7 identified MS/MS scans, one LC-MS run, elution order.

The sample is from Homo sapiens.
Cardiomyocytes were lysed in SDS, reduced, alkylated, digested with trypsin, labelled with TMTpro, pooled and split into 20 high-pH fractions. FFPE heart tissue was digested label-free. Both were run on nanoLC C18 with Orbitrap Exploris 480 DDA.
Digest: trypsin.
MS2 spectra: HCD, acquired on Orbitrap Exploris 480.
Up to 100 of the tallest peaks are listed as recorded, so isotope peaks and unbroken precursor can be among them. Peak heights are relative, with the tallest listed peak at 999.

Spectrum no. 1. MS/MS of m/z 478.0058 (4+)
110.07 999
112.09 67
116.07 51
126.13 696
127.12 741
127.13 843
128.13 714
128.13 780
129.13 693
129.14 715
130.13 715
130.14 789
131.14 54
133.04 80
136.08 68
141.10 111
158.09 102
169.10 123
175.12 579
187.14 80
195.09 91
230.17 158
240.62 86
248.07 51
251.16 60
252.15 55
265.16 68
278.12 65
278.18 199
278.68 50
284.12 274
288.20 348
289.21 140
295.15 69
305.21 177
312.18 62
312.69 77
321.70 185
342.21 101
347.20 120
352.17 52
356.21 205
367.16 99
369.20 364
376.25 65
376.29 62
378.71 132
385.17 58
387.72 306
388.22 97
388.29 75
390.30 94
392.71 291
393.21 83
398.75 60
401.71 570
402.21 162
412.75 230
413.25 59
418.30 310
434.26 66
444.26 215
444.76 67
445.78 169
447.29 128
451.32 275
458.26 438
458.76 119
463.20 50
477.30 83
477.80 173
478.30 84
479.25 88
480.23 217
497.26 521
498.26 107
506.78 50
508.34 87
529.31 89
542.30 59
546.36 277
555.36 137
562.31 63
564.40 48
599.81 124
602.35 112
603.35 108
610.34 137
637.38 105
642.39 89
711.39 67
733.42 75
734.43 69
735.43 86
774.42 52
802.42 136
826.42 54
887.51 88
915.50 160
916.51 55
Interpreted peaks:
imm(H): 110.07
imm(R-NH3): 112.09
reporter: 126.13
reporter: 127.12
reporter: 127.13
reporter: 128.13
reporter: 128.13
reporter: 129.13
reporter: 129.14
reporter: 130.13
reporter: 130.14
reporter: 131.14
imm(C(cam)): 133.04
int(PA-CO): 141.10
y1-NH3: 158.09
int(PA): 169.10
y1: 175.12
int(GH): 195.09
y4-NH3^2: 240.62
int(SC(+57.02)): 248.07
b2^2: 278.18
b2^2 13C: 278.68
int(PAD): 284.12
y2-NH3: 295.15
whole tag: 305.21
y2: 312.18
b3-H2O^2: 312.69
b3^2: 321.70
y3-NH3: 352.17
y3: 369.20
int(PADT): 385.17
a1: 390.30
b4-H2O^2: 392.71
b4-H2O^2 13C: 393.21
b4^2: 401.71
b4^2 13C: 402.21
b1: 418.30
b5^2: 458.26
b5^2 13C: 458.76
y4-H2O: 479.25
y4-NH3: 480.23
y4: 497.26
y4 13C: 498.26
b6^2: 506.78
b7^2: 542.30
b2: 555.36
b8^2: 599.81
y5: 610.34
b3: 642.39
y6: 711.39
a4: 774.42
b4: 802.42
y7: 826.42
a5: 887.51
b5: 915.50
b5 13C: 916.51
Call: (+304.21)-LHSC(+57.02)LPADTLQGHR
ID confidence: firm, 99%
Modified residues: a TMTpro tag on the N-terminus and carbamidomethylation on C4
Residues the ladder does not order: none

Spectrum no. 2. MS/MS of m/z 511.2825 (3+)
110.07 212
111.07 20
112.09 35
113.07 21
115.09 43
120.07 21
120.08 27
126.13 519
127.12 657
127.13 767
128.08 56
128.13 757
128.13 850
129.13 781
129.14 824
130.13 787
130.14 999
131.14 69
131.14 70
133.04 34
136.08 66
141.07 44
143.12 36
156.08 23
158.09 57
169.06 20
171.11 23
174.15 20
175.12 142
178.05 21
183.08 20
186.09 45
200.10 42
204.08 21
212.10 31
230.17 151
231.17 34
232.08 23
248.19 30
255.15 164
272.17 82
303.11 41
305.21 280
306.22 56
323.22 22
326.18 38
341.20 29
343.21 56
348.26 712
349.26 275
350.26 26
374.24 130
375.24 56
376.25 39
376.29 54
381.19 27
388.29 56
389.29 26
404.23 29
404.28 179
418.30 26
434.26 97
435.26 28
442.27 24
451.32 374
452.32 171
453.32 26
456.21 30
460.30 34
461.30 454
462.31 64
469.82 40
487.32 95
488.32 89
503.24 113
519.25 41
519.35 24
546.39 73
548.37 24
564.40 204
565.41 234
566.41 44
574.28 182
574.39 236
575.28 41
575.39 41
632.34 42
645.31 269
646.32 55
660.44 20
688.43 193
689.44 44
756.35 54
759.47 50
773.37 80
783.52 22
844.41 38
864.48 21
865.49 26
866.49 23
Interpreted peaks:
imm(R-NH3): 112.09
reporter: 126.13
reporter: 127.12
reporter: 127.13
reporter: 128.13
reporter: 128.13
reporter: 129.13
reporter: 129.14
reporter: 130.13
reporter: 130.14
reporter: 131.14
reporter: 131.14
imm(C(cam)): 133.04
y1-NH3: 158.09
y1: 175.12
y2-NH3: 255.15
y2: 272.17
int(AAC(+57.02)): 303.11
whole tag: 305.21
whole tag 13C: 306.22
y3-NH3: 326.18
y3: 343.21
a1: 376.29
b1: 404.28
b2: 461.30
b2 13C: 462.31
y4: 503.24
a3: 546.39
y5: 574.28
b3: 574.39
y5 13C: 575.28
b3 13C: 575.39
y6: 645.31
y6 13C: 646.32
a4: 660.44
b4: 688.43
b4 13C: 689.44
y7-NH3: 756.35
b5: 759.47
y7: 773.37
y8: 844.41
Call: (+304.21)-VGLNAQAAC(+57.02)APR
ID confidence: firm, 99%
Modified residues: a TMTpro tag on the N-terminus and carbamidomethylation on C9
Residues the ladder does not order: none

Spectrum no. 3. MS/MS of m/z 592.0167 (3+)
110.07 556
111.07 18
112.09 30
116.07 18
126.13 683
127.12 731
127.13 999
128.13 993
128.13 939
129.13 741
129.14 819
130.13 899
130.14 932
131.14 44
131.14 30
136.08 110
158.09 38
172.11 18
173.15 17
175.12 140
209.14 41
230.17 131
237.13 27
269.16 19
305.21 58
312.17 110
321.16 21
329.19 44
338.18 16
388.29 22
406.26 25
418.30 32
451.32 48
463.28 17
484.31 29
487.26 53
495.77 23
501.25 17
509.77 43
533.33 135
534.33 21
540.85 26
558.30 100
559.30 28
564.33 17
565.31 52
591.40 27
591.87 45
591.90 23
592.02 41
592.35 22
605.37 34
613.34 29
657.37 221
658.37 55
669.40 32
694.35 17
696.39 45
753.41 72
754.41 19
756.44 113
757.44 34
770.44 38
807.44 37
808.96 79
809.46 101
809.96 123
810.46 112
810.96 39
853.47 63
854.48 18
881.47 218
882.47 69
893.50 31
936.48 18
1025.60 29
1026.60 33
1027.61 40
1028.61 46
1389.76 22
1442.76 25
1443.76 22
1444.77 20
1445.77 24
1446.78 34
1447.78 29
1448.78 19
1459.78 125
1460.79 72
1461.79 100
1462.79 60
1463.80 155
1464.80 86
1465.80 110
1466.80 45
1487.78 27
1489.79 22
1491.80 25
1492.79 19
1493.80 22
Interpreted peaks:
imm(R-NH3): 112.09
reporter: 126.13
reporter: 127.12
reporter: 127.13
reporter: 128.13
reporter: 128.13
reporter: 129.13
reporter: 129.14
reporter: 130.13
reporter: 130.14
reporter: 131.14
reporter: 131.14
imm(Y): 136.08
y1-NH3: 158.09
y1: 175.12
whole tag: 305.21
y2-NH3: 321.16
y2: 338.18
b1: 406.26
b3^2: 484.31
b4^2: 540.85
y4: 565.31
p^3: 592.02
p^3 13C: 592.35
b5^2: 605.37
b6^2: 669.40
y5: 694.35
y6: 807.44
y7: 936.48
Call: (+304.21)-TK(+304.21)EIEQVYR
ID confidence: good, 90%
Modified residues: a TMTpro tag on the N-terminus and a TMTpro tag on K2
Residues the ladder does not order: none
Apparently also in the isolation window: (+304.21)-LDYGQHVVAGTPGR [z=3] - y3 329.19, y5 487.26, b2 533.33, y6 558.30, y7 657.37, b3 696.39, b4 753.41, y8 756.44, b5 881.47, y9 893.50, b11 1445.77

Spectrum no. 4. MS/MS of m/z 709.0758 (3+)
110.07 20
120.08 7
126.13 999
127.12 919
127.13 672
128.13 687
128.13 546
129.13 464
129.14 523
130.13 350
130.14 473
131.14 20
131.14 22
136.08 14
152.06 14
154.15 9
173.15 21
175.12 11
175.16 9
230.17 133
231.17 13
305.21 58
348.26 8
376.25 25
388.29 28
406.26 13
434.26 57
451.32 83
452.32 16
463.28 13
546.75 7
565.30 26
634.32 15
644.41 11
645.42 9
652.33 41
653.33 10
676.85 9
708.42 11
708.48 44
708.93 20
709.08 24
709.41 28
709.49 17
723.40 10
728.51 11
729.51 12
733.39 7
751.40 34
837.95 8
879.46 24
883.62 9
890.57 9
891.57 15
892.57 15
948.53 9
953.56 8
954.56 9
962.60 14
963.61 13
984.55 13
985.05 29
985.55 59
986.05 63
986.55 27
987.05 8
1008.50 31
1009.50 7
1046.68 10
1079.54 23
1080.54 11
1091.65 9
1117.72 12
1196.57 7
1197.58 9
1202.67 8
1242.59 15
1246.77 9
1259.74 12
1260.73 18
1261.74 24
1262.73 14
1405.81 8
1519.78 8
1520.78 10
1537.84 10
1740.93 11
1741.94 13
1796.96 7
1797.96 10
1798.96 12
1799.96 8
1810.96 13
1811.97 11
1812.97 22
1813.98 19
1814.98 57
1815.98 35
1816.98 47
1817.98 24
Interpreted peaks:
reporter: 126.13
reporter: 127.12
reporter: 127.13
reporter: 128.13
reporter: 128.13
reporter: 129.13
reporter: 129.14
reporter: 130.13
reporter: 130.14
reporter: 131.14
reporter: 131.14
imm(Y): 136.08
whole tag: 305.21
a1: 406.26
b1: 434.26
y1: 451.32
y1 13C: 452.32
b2: 565.30
b3-H2O: 634.32
b3: 652.33
b3 13C: 653.33
p^3: 709.08
p^3 13C: 709.41
a4: 723.40
b4-H2O: 733.39
b4: 751.40
b9^2: 837.95
b5: 879.46
y2: 883.62
b6: 1008.50
b6 13C: 1009.50
y3: 1046.68
b7: 1079.54
b7 13C: 1080.54
y4: 1117.72
b8: 1242.59
y5: 1246.77
Call: (+304.21)-EMSVQEAYK(+304.21)K(+304.21)
ID confidence: firm, 99%
Modified residues: a TMTpro tag on the N-terminus, a TMTpro tag on K9 and a TMTpro tag on K10
Residues the ladder does not order: none

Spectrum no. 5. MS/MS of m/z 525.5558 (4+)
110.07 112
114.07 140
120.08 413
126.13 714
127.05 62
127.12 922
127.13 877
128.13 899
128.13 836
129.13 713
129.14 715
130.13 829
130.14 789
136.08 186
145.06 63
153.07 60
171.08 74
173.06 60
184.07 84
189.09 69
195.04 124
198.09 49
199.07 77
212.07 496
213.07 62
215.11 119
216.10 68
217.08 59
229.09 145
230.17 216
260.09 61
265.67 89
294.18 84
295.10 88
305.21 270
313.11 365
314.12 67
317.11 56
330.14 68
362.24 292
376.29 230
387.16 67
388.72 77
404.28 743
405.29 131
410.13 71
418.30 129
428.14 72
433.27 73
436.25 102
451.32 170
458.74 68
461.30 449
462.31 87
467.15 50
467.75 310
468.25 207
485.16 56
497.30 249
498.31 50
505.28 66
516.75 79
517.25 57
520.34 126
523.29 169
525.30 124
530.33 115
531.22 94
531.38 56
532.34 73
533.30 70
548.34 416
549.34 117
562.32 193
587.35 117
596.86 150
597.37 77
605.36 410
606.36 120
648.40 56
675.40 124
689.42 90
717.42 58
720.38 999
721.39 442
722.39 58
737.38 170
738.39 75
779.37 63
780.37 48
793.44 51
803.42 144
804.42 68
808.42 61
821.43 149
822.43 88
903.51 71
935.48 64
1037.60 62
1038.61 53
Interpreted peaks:
reporter: 126.13
reporter: 127.12
reporter: 127.13
reporter: 128.13
reporter: 128.13
reporter: 129.13
reporter: 129.14
reporter: 130.13
reporter: 130.14
whole tag: 305.21
b1: 436.25
y1: 451.32
b2-H2O: 505.28
b2: 523.29
y6^2: 532.34
y7^2: 596.86
y7^2 13C: 597.37
b4: 737.38
b4 13C: 738.39
b5: 808.42
Call: (+304.21)-MSVDAVEIETLRK(+304.21)
ID confidence: good, 90%
Modified residues: a TMTpro tag on the N-terminus and a TMTpro tag on K13
Residues the ladder does not order: V3-D4, I8-R12

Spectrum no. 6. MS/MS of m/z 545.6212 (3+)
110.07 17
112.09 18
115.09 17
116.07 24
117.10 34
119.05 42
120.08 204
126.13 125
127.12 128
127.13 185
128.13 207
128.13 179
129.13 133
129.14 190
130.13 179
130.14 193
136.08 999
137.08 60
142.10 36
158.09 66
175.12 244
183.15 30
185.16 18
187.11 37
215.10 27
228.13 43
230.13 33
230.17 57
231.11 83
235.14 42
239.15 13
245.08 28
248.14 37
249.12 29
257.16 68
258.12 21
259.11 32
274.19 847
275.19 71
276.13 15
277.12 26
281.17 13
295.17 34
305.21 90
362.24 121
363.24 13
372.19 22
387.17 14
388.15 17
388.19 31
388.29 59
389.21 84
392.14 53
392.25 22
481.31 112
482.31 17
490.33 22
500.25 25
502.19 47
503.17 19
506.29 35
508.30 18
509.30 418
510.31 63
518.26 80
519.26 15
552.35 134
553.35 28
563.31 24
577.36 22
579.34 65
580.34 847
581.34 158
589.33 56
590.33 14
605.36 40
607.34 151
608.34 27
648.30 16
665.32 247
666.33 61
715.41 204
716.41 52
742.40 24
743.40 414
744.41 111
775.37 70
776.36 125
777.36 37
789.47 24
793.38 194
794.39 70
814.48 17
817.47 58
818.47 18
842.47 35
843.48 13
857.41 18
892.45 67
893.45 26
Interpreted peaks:
imm(R-NH3): 112.09
imm(F): 120.08
reporter: 126.13
reporter: 127.12
reporter: 127.13
reporter: 128.13
reporter: 128.13
reporter: 129.13
reporter: 129.14
reporter: 130.13
reporter: 130.14
imm(Y): 136.08
imm(Y) 13C: 137.08
y1-NH3: 158.09
y1: 175.12
int(DV-CO): 187.11
int(DV): 215.10
int(VQ): 228.13
int(ED): 245.08
int(QF-CO): 248.14
int(FE-CO): 249.12
y2-NH3: 257.16
int(FE-H2O): 259.11
y2: 274.19
y2 13C: 275.19
int(QF): 276.13
int(FE): 277.12
whole tag: 305.21
b1: 362.24
b1 13C: 363.24
y3-NH3: 372.19
y6-H2O^2: 388.19
y3: 389.21
int(FED): 392.14
a2: 481.31
a2 13C: 482.31
y4-H2O: 500.25
b2: 509.30
b2 13C: 510.31
y4: 518.26
y4 13C: 519.26
a3: 552.35
a3 13C: 553.35
b3: 580.34
b3 13C: 581.34
y5-NH3: 648.30
y5: 665.32
y5 13C: 666.33
a4: 715.41
a4 13C: 716.41
b4: 743.40
b4 13C: 744.41
y6-H2O: 775.37
y6-NH3: 776.36
y6-NH3 13C: 777.36
y6: 793.38
y6 13C: 794.39
a5: 814.48
b5: 842.47
b5 13C: 843.48
y7: 892.45
y7 13C: 893.45
Call: (+304.21)-GFAYVQFEDVR
ID confidence: firm, 99%
Modified residues: a TMTpro tag on the N-terminus
Residues the ladder does not order: none

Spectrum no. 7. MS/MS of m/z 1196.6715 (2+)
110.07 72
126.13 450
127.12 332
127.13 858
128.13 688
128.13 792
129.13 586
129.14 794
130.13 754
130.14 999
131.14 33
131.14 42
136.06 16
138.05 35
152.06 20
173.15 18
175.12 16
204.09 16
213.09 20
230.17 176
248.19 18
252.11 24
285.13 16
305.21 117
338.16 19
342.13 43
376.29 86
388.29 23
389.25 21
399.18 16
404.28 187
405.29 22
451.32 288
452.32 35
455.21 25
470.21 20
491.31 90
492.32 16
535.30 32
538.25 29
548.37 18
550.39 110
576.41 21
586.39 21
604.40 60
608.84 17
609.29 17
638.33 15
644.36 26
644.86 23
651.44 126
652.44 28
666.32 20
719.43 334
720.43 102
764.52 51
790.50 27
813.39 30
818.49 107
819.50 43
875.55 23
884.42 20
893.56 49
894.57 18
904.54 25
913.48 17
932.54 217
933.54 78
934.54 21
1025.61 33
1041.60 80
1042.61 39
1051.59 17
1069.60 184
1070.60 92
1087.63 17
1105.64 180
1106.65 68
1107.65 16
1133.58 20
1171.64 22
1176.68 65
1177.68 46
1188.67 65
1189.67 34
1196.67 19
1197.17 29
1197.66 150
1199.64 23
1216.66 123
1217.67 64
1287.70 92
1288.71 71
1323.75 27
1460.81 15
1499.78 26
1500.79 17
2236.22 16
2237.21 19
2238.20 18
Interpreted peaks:
imm(H): 110.07
reporter: 126.13
reporter: 127.12
reporter: 127.13
reporter: 128.13
reporter: 128.13
reporter: 129.13
reporter: 129.14
reporter: 130.13
reporter: 130.14
reporter: 131.14
reporter: 131.14
int(PD): 213.09
int(NH): 252.11
int(HF): 285.13
whole tag: 305.21
int(PDE): 342.13
a1: 376.29
int(NHF): 399.18
b1: 404.28
b1 13C: 405.29
y1: 451.32
y1 13C: 452.32
int(PDEL): 455.21
int(NHFA): 470.21
b2: 491.31
b2 13C: 492.32
y2: 550.39
a3: 576.41
b3-H2O: 586.39
b3: 604.40
b8^2: 608.84
b9^2: 644.36
b9^2 13C: 644.86
y3: 651.44
y3 13C: 652.44
b4: 719.43
b4 13C: 720.43
y4: 764.52
a5: 790.50
b5: 818.49
b5 13C: 819.50
y5-H2O: 875.55
y5: 893.56
y5 13C: 894.57
a6: 904.54
b6: 932.54
b6 13C: 933.54
b6 13C2: 934.54
a7: 1041.60
a7 13C: 1042.61
b7-H2O: 1051.59
b7: 1069.60
b7 13C: 1070.60
y7-H2O: 1087.63
y7: 1105.64
y7 13C: 1106.65
y7 13C2: 1107.65
y8: 1176.68
y8 13C: 1177.68
a8: 1188.67
a8 13C: 1189.67
p^2: 1196.67
p^2 13C: 1197.17
b8-NH3: 1199.64
b8: 1216.66
b8 13C: 1217.67
b9: 1287.70
b9 13C: 1288.71
y9: 1323.75
y10: 1460.81
b11: 1499.78
b11 13C: 1500.79
Call: (+304.21)-VSLDVNHFAPDELTVK(+304.21)
ID confidence: firm, 99%
Modified residues: a TMTpro tag on the N-terminus and a TMTpro tag on K16
Residues the ladder does not order: P10-D11